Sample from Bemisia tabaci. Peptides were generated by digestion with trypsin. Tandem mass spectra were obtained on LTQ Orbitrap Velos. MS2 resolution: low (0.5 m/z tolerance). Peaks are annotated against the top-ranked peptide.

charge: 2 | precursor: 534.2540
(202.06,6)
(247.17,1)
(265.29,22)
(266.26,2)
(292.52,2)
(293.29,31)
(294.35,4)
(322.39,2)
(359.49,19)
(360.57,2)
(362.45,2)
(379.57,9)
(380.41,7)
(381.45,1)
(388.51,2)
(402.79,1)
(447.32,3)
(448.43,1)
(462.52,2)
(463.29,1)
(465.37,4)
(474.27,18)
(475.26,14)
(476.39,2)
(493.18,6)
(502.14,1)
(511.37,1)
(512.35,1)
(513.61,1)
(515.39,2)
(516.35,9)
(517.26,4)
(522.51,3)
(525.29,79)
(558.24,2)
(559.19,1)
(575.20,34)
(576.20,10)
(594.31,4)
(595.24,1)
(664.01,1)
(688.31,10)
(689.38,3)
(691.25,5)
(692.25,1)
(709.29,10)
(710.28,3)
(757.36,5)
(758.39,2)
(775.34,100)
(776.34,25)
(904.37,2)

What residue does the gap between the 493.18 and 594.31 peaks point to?
A difference of 101.13 is observed; it matches threonine (T), residue mass 101.05.

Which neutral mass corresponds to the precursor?
Applying (m/z − 1.00728) × 2 yields 1066.493 Da.

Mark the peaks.
- 265.29: a2
- 293.29: b2
- 359.49: y3
- 360.57: y3 isotope
- 465.37: a4
- 474.27: y4
- 493.18: b4
- 525.29: parent-H2O 2+
- 575.20: y5
- 594.31: b5
- 595.24: b5 isotope
- 688.31: y6
- 689.38: y6 isotope
- 691.25: b6-H2O
- 692.25: b6-H2O isotope
- 709.29: b6
- 710.28: b6 isotope
- 757.36: y7-H2O
- 775.34: y7
- 776.34: y7 isotope

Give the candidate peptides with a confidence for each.
YESLTDPSR [99%]

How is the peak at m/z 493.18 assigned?
What appears at m/z 493.18 is b4, namely the first 4 residues (YESL), charge 1+.

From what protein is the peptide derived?
Heat shock protein 83 (BEMITA_LOCUS9648, A0A9P0G2I8), residues 125 to 133; the same sequence is also encoded elsewhere (other genes: 5).